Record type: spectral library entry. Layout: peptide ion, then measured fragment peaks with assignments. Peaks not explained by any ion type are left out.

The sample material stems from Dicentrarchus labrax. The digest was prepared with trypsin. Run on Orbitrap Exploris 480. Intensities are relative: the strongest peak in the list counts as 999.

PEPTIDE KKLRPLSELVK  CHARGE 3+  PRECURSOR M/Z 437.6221
[129.102,999] "b2 2+";
[591.882,781] "y10 2+";
[147.113,684] "y1";
[130.086,465] "y1-NH3";
[431.947,427] "p-NH3 3+";
[527.834,381] "y9 2+";
[533.343,326] "b9 2+";
[524.831,202] "b9-NH3 2+";
[476.799,200] "b8 2+";
[468.289,146] "b8-NH3 2+";
[246.183,107] "y2";
[952.592,104] "b8";
[582.877,97] "b10 2+";
[1036.655,94] "y9-H2O";
[935.559,90] "b8-NH3"
P(correct): 0.99

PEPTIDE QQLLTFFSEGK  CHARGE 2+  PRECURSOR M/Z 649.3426
[147.113,999] "y1";
[130.086,530] "y1-NH3";
[129.102,497] "y1-H2O";
[815.394,265] "y7";
[240.098,184] "b2-NH3";
[120.081,177] "imm F";
[204.135,154] "y2";
[928.480,137] "y8";
[567.274,132] "y5";
[420.210,124] "y4";
[714.348,110] "y6";
[1041.570,96] "y9";
[239.114,88] "b2-H2O";
[215.138,82] "int. LT"
P(correct): 0.99

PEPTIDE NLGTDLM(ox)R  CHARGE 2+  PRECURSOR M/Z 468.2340
[200.139,999] "a2";
[644.337,747] "y6-CH4SO";
[708.335,523] "y6";
[228.134,179] "b2";
[175.119,87] "y1";
[587.316,84] "y5-CH4SO";
[435.238,84] "y3";
[651.315,81] "y5";
[690.324,72] "y6-H2O";
[550.265,72] "y4";
[371.241,68] "y3-CH4SO";
[211.107,47] "b2-NH3";
[486.268,43] "y4-CH4SO";
[402.208,35] "y7-H2O 2+"
P(correct): 0.99

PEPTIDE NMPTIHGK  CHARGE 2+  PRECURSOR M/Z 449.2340
[652.378,999] "y6";
[218.096,617] "a2";
[341.194,301] "y3";
[326.692,272] "y6 2+";
[129.102,108] "y1-H2O";
[246.090,100] "b2";
[634.368,97] "y6-H2O";
[555.323,96] "y5";
[147.113,90] "y1";
[454.277,88] "y4";
[204.135,63] "y2";
[130.087,54] "y1-NH3";
[251.150,49] "int. IH";
[506.274,43] "int. PTIHG";
[317.687,41] "y6-H2O 2+";
[323.182,41] "y3-H2O";
[229.064,39] "b2-NH3"
P(correct): 0.99